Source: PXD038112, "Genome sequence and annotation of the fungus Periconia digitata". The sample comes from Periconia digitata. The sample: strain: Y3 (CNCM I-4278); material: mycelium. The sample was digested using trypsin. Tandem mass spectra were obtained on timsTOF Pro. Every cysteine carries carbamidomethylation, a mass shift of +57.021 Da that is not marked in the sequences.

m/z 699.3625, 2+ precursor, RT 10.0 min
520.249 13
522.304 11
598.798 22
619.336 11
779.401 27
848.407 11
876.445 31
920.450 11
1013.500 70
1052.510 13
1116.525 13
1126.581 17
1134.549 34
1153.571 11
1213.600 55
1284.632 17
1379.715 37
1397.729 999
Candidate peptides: {"LASLHQESANTVK": "99%"}
Calculated monoisotopic mass: 1396.7310 Da; Cleavages seen: 6 of 12; Order not fixed by the main ion series: Q6-E7, S8-K13
Annotation:
522.304  b5
598.798  y11-NH3^2+
619.336  y6
779.401  b7
876.445  y8
920.450  b9-NH3
1013.500  y9
1126.581  y10
1134.549  b11-H2O
1213.600  y11
1284.632  y12
1397.729  precursor